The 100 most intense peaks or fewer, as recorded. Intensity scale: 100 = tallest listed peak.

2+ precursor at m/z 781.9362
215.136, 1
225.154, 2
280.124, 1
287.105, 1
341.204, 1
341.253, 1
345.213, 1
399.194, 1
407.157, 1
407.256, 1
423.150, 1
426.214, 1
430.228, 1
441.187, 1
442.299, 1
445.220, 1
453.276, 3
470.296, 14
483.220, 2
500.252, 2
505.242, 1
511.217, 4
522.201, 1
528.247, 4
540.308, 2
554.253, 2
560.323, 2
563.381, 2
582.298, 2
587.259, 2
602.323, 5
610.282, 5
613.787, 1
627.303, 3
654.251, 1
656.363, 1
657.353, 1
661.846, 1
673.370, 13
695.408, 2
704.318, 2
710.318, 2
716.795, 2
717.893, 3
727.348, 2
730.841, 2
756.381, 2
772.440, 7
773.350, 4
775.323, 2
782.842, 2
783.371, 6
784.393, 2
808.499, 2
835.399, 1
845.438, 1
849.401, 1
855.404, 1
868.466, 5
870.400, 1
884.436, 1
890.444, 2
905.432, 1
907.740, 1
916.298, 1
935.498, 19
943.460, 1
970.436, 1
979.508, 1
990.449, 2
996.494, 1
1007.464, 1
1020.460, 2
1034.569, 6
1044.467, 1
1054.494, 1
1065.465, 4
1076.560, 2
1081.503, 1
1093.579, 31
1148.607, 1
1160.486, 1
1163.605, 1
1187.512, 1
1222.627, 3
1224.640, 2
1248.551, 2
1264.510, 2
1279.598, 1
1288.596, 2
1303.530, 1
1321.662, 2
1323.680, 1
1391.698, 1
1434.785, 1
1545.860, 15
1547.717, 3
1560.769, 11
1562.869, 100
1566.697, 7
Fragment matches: y(3) +NHR 426.21, y(7) 868.47, y(9) +PQ 1093.58, y(10) +E 1222.63, y(11) +V 1321.66, y(12) +L 1434.79, y(12) 2+ 717.89, b(3) +KLV 341.25, b(4) +E 470.30, b(6) +PQ 695.41, b(7) +I 808.50, y(8)-NH3 979.51, y(9)-NH3 1076.56, b(4)-NH3 453.28, b(10)-H2O 2+ 560.32, a(4) 442.30, p 1562.87
Candidates, best first:
  KLVEPQISELNHR (secure, 99%)
Modifications: none | Calculated mass: 1561.8576 Da | Error: +0.1 ppm | Backbone bonds with an ion: 7 of 12 | Protein match: Dystrophin (DMD, P11532) | Protein's organism: Homo sapiens

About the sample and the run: The sample derives from Homo sapiens. The enzyme used for digestion was trypsin. Instrument of acquisition: timsTOF Pro. Charge deconvolution was applied to those fragments whose charge was readable.